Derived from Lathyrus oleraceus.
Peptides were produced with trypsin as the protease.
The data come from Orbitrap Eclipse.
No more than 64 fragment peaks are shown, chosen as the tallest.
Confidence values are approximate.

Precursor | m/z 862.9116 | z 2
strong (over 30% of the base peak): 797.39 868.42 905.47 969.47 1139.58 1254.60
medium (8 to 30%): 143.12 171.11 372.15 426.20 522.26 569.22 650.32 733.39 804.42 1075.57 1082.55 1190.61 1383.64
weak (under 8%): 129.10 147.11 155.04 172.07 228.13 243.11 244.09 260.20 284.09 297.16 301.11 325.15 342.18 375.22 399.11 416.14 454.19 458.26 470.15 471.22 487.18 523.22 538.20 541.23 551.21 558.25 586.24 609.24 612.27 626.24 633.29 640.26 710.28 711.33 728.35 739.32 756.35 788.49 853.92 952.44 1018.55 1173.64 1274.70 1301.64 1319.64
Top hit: VAGNEDGITAFQM[Oxidation]DIK
Chance of being right: 0.99
Lower-ranked matches: nothing close
Mods: oxidation on M13 | Precursor mass error: -0.0 ppm | Explained intensity: 85% | Backbone bonds with an ion: 14 of 15 | Observed mass: 1723.809 Da
Assignments: 147.11 y1, 260.20 y2, 375.22 y3, 522.26 y4, 650.32 y5, 797.39 y6, 868.42 y7, 969.47 y8, 1082.55 y9, 1139.58 y10, 1254.60 y11, 1383.64 y12, 171.11 b2, 228.13 b3, 342.18 b4, 471.22 b5, 586.24 b6, 756.35 b8, 129.10 y1-H2O, 458.26 y4-CH4SO, 633.29 y5-NH3, 733.39 y6-CH4SO, 804.42 y7-CH4SO, 905.47 y8-CH4SO, 952.44 y8-NH3, 1018.55 y9-CH4SO, 1075.57 y10-CH4SO, 1190.61 y11-CH4SO, 1319.64 y12-CH4SO, 325.15 b4-NH3, 454.19 b5-NH3, 569.22 b6-NH3, 626.24 b7-NH3, 739.32 b8-NH3, 143.12 a2, 558.25 a6, 728.35 a8, 172.07 internal GN, 243.11 internal AGN, 244.09 internal NE, 301.11 internal GNE, 372.15 internal AGNE, 416.14 internal GNED